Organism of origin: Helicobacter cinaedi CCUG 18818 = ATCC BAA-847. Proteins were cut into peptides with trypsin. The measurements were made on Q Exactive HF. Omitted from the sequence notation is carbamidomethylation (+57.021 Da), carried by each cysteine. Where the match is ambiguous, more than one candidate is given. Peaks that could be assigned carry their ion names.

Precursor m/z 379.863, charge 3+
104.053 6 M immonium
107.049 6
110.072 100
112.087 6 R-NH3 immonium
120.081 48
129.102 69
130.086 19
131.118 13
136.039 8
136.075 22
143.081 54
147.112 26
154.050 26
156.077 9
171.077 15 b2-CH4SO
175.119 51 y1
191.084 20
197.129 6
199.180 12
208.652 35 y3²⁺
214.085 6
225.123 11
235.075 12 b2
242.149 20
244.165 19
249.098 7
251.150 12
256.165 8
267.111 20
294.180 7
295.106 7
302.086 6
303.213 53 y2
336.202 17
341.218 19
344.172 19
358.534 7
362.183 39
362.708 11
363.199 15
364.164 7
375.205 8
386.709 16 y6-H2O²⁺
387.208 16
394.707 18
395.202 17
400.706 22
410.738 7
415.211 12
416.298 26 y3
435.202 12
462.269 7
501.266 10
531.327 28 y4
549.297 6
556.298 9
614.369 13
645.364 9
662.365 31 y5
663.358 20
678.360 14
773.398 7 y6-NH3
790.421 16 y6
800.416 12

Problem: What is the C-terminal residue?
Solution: That is arginine (R).

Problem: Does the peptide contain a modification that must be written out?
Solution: Yes, it bears oxidation on M2.

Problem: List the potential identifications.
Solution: SM[Oxidation]IQMDIKR
Reliability: 98%

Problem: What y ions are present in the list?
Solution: y1, y2, y3, y4, y5 and y6.

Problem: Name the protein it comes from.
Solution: Flagellin (flaA_1, A0AAI8MLL7), residues 110 to 118.

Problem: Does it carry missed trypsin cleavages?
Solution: Cleavage was missed after K8, for a total of 1.